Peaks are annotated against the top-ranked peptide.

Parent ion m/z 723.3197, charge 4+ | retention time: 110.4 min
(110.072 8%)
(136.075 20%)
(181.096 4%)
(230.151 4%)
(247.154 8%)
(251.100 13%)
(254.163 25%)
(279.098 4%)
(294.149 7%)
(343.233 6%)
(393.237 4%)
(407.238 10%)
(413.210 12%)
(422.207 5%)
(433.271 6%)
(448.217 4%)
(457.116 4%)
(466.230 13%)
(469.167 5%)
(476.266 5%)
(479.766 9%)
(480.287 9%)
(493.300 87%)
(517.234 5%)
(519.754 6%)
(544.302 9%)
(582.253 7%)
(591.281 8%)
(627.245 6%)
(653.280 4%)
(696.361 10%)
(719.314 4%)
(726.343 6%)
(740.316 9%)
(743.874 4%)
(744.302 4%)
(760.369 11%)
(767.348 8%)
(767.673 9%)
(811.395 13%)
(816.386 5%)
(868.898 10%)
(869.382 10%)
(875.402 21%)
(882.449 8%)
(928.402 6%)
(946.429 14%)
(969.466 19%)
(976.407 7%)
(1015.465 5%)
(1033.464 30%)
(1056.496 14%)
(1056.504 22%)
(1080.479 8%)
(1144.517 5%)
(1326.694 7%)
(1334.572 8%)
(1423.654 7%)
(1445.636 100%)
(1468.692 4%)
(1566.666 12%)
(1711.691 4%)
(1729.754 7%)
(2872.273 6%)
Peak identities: 294.149 y2, 407.238 y3, 760.369 y6, 875.402 y7, 946.429 y8, 1033.464 y9, 517.234 y9 2+, 868.898 y15 2+, 254.163 b2, 591.281 b4, 1566.666 b13, 1729.754 b14, 230.151 y2-CH4SO, 343.233 y3-CH4SO, 811.395 y7-CH4SO, 928.402 y8-H2O, 969.466 y9-CH4SO, 1015.465 y9-H2O, 393.237 b3-NH3, 493.300 b4-H3PO4, 247.154 b4-H3PO4 2+, 1056.496 b9-H3PO4, 1334.572 b11-H2O, 1468.692 b13-H3PO4, 1711.691 b14-H2O, 816.386 b14-H3PO4 2+, 1445.636 prec 2+, 279.098 int(DY), 469.167 int(DSEH), 110.072 imm(H), 136.075 imm(Y)
First choice: RPRT[+79.9663]PPSTT[+79.9663]PTVDYQSADSEHLM[+15.9949]K (prob. 0.50) / RPRT[+79.9663]PPS[+79.9663]TTPTVDYQSADSEHLM[+15.9949]K (prob. 0.20) / RPRT[+79.9663]PPST[+79.9663]TPTVDYQSADSEHLM[+15.9949]K (prob. 0.15)
Same sequence; the site is what is uncertain.
Measured neutral mass: 2889.250 Da

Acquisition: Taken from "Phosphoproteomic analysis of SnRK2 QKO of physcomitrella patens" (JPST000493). Sample conditions: organism: Physcomitrella patens. The sample was digested using trypsin. Spectrometer: TripleTOF 5600.